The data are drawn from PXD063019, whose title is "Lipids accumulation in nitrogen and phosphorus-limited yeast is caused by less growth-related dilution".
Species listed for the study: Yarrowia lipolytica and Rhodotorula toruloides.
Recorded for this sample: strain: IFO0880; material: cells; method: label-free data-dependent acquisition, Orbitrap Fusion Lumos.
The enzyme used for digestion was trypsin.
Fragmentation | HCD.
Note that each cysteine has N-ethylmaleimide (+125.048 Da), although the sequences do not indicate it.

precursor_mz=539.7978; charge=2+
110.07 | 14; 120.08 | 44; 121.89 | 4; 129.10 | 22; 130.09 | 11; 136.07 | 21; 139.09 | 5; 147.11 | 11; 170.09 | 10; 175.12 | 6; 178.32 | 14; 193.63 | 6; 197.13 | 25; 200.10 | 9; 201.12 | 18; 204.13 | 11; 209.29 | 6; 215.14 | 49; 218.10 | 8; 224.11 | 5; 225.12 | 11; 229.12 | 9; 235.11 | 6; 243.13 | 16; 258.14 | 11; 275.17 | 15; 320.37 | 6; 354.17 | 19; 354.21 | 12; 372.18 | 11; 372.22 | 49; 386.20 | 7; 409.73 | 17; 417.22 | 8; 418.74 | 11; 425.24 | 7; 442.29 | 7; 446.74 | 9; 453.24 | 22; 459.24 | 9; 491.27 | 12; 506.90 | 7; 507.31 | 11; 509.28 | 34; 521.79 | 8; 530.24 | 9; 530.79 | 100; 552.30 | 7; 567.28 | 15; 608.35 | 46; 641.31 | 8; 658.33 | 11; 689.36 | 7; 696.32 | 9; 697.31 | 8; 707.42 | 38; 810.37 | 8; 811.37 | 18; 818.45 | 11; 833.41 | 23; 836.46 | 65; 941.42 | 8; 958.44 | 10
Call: ELEVVHPAGK
Match probability: 99%
Modifications: none | Chemical formula: C48H79N13O15 | Calculated monoisotopic mass: 1077.5819 Da | Precursor error: -0.8 ppm | Matched intensity: 63% | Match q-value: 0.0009 | Measured neutral mass: 1077.581 Da | Order not fixed by the main ion series: E1-L2
Ions assigned:
- 147.11: y(1)
- 204.13: y(2)
- 275.17: y(3)
- 372.22: y(4)
- 509.28: y(5)
- 608.35: y(6)
- 707.42: y(7)
- 354.21: y(7)^2
- 836.46: y(8)
- 418.74: y(8)^2
- 243.13: b(2)
- 372.18: b(3)
- 129.10: y(1)-H2O
- 130.09: y(1)-NH3
- 258.14: y(3)-NH3
- 818.45: y(8)-H2O
- 409.73: y(8)-H2O^2
- 225.12: b(2)-H2O
- 354.17: b(3)-H2O
- 453.24: b(4)-H2O
- 552.30: b(5)-H2O
- 689.36: b(6)-H2O
- 215.14: a(2)
- 530.79: precursor-H2O^2
- 201.12: internal EV-CO
- 229.12: internal EV
- 110.07: imm H
Probable co-eluting peptide: KWQSQFNEYEQK [z=3] - y(4) 567.28, b(5) 658.33, y(5) 696.32, y(6) 810.37